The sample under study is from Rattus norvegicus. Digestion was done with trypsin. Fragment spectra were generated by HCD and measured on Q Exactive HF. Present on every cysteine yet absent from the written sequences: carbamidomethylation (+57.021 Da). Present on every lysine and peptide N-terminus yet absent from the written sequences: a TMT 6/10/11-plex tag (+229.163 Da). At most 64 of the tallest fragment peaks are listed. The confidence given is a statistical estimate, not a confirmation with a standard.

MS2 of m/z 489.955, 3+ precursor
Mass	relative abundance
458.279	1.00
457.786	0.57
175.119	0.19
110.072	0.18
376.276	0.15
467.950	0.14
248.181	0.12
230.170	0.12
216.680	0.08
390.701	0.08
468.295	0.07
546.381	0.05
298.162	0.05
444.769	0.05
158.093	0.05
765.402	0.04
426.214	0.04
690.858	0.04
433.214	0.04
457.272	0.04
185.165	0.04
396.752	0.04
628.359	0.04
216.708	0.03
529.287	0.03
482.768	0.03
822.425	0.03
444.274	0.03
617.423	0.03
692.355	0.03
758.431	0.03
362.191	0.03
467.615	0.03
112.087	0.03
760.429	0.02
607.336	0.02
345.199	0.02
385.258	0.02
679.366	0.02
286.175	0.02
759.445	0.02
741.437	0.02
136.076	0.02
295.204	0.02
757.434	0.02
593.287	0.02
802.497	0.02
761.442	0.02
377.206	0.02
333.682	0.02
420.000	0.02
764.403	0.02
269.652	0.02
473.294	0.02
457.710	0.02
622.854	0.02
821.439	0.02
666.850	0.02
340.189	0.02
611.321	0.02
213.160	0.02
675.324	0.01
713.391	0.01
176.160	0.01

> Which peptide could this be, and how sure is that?
NGHGAGGAAGLK
How sure: 99%

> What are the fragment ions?
y1+	376.276
y3+	546.381
y4+	617.423
y7+	802.497
b3++	269.652
b4++	298.162
b5++	333.682
b6++	362.191
b7++	390.701
b8++	426.214
y9-NH3++	457.272
imm. H	110.072
intact tag	230.170

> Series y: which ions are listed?
y1, y3, y4 and y7.

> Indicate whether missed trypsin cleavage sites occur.
No missed sites.

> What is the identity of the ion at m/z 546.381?
The peak at m/z 546.381 belongs to y3+, i.e. the last 3 residues (GLK), charge 1+.

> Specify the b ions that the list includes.
b3, b4, b5, b6, b7 and b8.